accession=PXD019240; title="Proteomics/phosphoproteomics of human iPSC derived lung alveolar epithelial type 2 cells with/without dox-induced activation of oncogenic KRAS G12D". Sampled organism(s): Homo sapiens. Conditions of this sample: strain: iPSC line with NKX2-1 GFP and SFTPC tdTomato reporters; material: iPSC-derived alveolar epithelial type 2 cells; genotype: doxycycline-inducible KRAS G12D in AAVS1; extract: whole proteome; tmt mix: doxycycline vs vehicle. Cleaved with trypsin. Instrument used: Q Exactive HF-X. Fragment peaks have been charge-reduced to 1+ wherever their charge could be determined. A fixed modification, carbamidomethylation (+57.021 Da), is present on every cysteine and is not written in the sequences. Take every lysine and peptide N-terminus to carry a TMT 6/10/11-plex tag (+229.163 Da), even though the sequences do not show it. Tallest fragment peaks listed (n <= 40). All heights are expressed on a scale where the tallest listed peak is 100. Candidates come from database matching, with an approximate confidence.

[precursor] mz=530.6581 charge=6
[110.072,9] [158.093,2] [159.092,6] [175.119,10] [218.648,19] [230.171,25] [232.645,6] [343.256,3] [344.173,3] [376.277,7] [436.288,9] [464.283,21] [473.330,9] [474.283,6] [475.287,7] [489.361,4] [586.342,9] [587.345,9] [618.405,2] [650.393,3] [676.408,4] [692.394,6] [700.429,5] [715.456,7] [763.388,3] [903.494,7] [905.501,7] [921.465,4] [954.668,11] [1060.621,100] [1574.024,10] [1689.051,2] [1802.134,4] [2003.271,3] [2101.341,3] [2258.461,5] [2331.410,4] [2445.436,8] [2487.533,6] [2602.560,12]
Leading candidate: PHIDNDVKLDFKDVLLRPK 0.99
Elemental formula: C135[13C]16H248N32[15N]4O37 | Calculated monoisotopic mass: 3177.9049 Da | Error: +0.0 ppm | Matched intensity: 39% | Species: Homo sapiens | Precursor neutral mass: 3177.905 Da | Stretches of unproven order: P1-H2, N5-D6, V7-K8, F11-D13, V14-R17
Labelled peaks: 376.277 -> y1, 473.330 -> y2, 954.668 -> y6, 1574.024 -> y9, 1689.051 -> y10, 1802.134 -> y11, 2258.461 -> y13, 2487.533 -> y15, 2602.560 -> y16, 464.283 -> b2, 232.645 -> b2++, 692.394 -> b4, 921.465 -> b6, 436.288 -> a2, 110.072 -> Imm-H, 230.171 -> intact tag